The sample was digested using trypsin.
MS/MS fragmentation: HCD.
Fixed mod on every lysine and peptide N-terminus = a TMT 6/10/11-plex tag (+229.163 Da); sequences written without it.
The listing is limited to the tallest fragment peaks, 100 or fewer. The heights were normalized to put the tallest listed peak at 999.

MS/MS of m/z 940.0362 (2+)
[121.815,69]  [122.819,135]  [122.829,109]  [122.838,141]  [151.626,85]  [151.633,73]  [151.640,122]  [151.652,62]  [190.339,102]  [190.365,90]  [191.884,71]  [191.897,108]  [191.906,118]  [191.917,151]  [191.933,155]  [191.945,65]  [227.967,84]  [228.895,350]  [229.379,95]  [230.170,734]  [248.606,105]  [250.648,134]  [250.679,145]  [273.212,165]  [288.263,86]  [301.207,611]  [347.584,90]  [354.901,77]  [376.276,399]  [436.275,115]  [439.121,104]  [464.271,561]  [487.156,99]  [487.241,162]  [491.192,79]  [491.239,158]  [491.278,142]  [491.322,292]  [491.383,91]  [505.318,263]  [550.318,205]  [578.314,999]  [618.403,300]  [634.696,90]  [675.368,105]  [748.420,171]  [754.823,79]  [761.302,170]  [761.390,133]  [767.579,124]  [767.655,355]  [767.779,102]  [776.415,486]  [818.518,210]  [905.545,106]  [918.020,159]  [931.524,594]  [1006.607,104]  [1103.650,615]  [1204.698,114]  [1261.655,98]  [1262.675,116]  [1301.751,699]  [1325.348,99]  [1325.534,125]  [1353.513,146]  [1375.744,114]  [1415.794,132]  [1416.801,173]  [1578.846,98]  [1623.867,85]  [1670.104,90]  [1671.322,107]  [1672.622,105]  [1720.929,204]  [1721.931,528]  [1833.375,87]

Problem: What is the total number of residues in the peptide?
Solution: The peptide is 13 residues long.

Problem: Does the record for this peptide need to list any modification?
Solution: The answer is no.

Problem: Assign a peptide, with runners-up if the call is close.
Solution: AYNPTPTSTVIEK (99%)

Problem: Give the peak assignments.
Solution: 230.170 -> whole tag | 273.212 -> a1 | 301.207 -> b1 | 376.276 -> y1 | 436.275 -> a2 | 464.271 -> b2 | 505.318 -> y2 | 550.318 -> a3 | 578.314 -> b3 | 618.403 -> y3 | 675.368 -> b4 | 748.420 -> a5 | 776.415 -> b5 | 818.518 -> y5 | 905.545 -> y6 | 931.524 -> precursor-NH3^2 | 1006.607 -> y7 | 1103.650 -> y8 | 1204.698 -> y9 | 1261.655 -> b10 | 1301.751 -> y10 | 1415.794 -> y11 | 1416.801 -> y11 13C | 1578.846 -> y12

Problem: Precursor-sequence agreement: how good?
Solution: m/z calculated: 940.0325. Resulting error: +3.9 ppm.

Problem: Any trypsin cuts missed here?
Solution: None present.